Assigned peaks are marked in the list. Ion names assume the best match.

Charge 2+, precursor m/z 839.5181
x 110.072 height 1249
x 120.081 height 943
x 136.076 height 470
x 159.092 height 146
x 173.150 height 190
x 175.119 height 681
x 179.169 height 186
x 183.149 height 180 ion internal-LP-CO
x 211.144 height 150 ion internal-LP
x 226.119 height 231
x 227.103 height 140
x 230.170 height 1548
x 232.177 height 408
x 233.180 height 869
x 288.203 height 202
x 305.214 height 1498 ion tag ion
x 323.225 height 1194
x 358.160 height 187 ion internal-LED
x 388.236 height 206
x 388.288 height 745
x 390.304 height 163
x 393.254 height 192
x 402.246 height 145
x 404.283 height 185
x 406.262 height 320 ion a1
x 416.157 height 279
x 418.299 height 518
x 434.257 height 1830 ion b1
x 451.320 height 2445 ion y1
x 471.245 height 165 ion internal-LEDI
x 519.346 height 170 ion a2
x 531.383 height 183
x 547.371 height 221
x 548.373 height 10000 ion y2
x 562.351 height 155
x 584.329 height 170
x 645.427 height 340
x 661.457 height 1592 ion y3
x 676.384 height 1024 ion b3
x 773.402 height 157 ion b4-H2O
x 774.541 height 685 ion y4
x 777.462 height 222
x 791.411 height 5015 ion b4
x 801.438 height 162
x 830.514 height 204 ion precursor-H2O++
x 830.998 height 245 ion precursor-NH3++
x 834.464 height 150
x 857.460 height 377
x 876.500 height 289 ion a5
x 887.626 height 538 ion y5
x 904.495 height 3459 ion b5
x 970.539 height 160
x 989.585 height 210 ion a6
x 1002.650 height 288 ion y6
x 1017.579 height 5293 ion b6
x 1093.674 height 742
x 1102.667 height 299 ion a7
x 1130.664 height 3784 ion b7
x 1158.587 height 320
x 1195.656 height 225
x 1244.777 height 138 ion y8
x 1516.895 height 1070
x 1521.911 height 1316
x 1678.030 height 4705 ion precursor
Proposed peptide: [TMTpro]-ELEDILLPK[TMTpro]
Conf.: 99%
Lower-ranked matches: -
Modified residues: a TMTpro tag on the N-terminus and a TMTpro tag on K9; Formula: C65[13C]14H134N12[15N]4O22; Theoretical neutral mass: 1677.0210 Da; Mass error: +0.4 ppm; Share of listed intensity explained: 73%; Organism: Python bivittatus; Order not shown by the fragments: L2-E3

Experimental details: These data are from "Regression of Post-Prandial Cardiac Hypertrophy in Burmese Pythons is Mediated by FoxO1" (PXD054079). Sample organism: Python bivittatus. Sample conditions: material: heart ventricle tissue; mixed: pooled feeding timepoints (TMT multiplex). The enzyme used for digestion was trypsin. Measurements were performed with Q Exactive HF-X as the instrument. Note that fragments of known charge are reported as if singly charged.